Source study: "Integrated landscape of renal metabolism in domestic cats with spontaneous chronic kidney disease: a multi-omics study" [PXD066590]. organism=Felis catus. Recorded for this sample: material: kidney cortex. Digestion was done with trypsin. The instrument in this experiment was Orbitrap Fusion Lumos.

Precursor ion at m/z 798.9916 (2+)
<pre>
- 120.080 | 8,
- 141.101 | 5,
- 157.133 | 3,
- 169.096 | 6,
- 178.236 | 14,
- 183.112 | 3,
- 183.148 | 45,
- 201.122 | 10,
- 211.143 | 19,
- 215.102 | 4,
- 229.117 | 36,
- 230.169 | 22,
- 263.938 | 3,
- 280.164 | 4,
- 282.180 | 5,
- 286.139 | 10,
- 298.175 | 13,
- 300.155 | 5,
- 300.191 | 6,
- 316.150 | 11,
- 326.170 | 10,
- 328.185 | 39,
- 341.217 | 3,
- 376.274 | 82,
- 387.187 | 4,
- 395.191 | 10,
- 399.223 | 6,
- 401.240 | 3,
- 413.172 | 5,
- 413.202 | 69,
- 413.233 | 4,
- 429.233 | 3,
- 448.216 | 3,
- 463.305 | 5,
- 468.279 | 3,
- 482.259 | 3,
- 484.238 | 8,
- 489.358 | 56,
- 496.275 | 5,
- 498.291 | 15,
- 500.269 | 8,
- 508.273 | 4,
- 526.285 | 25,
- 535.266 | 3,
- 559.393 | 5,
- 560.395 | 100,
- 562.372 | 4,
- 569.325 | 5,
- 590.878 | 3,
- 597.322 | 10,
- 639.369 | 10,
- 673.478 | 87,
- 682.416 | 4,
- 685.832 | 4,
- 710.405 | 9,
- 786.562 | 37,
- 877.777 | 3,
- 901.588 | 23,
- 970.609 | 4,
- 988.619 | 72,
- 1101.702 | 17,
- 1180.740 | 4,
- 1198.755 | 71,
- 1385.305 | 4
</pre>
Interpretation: LDVAPISDIIAIK(+229.16)
Confidence in the match: secure, 99%
Chemical formula: C71[13C]4H130N15[15N]O21 | Theoretical neutral mass: 1595.9701 Da | Intensity explained: 84% | Source protein: Electron transfer flavoprotein subunit alpha, mitochondrial (ETFA, A0ABI7Y222) | Location: 212-224
Explained peaks: int(AP-CO) 141.101; int(AP) 169.096; int(PI-CO) 183.148; a2 201.122; int(PI) 211.143; int(DV) 215.102; b2 229.117; tag ion 230.169; int(PIS-H2O) 280.164; int(API) 282.180; int(DVA) 286.139; int(PIS) 298.175; a3 300.191; int(ISD) 316.150; b3 328.185; y1 376.274; b4 399.223; int(PISD) 413.202; int(ISDI) 429.233; a5 468.279; y2 489.358; b5 496.275; int(PISDI) 526.285; y3 560.395; y9-H2O²⁺ 590.878; int(PISDII) 639.369; y4 673.478; y5 786.562; y6 901.588; y7-H2O 970.609; y7 988.619; y8 1101.702; y9-H2O 1180.740; y9 1198.755